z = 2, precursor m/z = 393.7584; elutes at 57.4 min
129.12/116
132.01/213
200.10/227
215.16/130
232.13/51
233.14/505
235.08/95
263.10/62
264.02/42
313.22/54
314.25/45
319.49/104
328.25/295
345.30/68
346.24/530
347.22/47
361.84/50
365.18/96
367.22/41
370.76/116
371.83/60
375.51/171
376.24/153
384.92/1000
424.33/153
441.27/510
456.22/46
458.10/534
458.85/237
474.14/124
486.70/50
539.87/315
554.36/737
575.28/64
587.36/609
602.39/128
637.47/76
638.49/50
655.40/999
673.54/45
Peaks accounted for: y1 +L at 132.01; y2 +T at 233.14; y3 +I at 346.24; y4 +Q at 474.14; y5 +L at 587.36; b2 +AK at 200.10; b3 +L at 313.22; b4 +Q at 441.27; b5 +I at 554.36; b6 +T at 655.40; y2-H2O at 215.16; y4-H2O at 456.22; b4-NH3 at 424.33; b6-H2O at 637.47; y3-H2O or b6²⁺ at 328.25; parent-H2O²⁺ at 384.92
ID: AKLQITL
Probability: 98%
Chemical formula: C36H67N9O10
Calculated monoisotopic mass: 785.5011 Da
Matched intensity: 69%
Protein: Large ribosomal subunit protein uL30 (rpmD, A6QJ74)
Protein's organism: Staphylococcus aureus
Precursor neutral mass: 785.502 Da
Residues the ladder does not order: A1-K2

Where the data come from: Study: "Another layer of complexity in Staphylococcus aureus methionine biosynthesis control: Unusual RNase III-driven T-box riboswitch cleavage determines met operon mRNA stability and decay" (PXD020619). The sample comes from Staphylococcus aureus subsp. aureus str. Newman. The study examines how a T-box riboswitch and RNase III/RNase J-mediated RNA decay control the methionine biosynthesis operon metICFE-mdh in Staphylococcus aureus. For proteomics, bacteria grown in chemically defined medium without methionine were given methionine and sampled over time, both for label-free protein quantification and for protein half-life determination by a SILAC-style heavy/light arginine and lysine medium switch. The sample: strain: Newman; material: cells; medium: chemically defined medium without methionine; treatment: methionine addition after methionine deprivation; dose: 10 mM methionine; time: 240 min after methionine addition; method: Orbitrap Elite, label-free. Enzyme: trypsin. Tandem mass spectra were obtained by CID. The fragment scans are low resolution (about ±0.5 m/z).